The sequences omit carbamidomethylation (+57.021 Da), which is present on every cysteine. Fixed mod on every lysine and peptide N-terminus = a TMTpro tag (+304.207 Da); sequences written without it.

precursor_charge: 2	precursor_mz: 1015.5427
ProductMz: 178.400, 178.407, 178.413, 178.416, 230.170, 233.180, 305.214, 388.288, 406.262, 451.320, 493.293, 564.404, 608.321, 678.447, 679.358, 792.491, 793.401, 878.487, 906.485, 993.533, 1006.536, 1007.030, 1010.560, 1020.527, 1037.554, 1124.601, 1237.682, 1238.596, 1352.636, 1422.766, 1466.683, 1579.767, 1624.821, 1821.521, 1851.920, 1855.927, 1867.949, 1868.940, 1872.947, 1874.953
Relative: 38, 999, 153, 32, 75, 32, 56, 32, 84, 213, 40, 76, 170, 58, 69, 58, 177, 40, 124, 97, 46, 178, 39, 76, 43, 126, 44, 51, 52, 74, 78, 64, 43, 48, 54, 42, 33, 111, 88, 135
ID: TSDANINW[Dioxidation]NNLK
Reliability: 90%
Modifications: dioxidation on W8; Precursor mass error: -0.8 ppm; Matched intensity: 53%; Bond coverage: 11 of 11; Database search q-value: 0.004; Species: Bos taurus; Order not shown by the fragments: none
Interpreted peaks:
m/z 451.320: y1
m/z 1007.030: precursor-NH3++
m/z 793.401: b5
m/z 608.321: b3
m/z 1124.601: y6
m/z 906.485: b6
m/z 993.533: y5-NH3
m/z 406.262: b1
m/z 1466.683: b10
m/z 1020.527: b7
m/z 564.404: y2
m/z 1422.766: y9
m/z 679.358: b4
m/z 1579.767: b11
m/z 792.491: y4
m/z 678.447: y3
m/z 305.214: tag ion
m/z 1352.636: b9
m/z 1238.596: b8
m/z 1006.536: precursor-H2O++
m/z 1237.682: y7
m/z 1624.821: y11
m/z 878.487: a6
m/z 493.293: b2
m/z 1010.560: y5

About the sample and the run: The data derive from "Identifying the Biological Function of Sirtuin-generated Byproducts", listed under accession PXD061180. Organism of origin: Homo sapiens. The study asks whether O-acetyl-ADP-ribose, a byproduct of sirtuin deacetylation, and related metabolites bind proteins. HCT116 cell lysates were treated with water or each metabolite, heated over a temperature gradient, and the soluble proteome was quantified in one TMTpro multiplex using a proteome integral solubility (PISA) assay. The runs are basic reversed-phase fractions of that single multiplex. Sample conditions: strain: HCT116; material: cell lysate; extract: soluble fraction after 48-58 °C heat gradient; multiplexed treatments: water control, O-acetyl-ADP-ribose, ADP-ribose, nicotinamide, NAD, AMP (1 mM each). The protease here was trypsin. The instrument was Orbitrap Fusion Lumos, and the fragmentation method was HCD.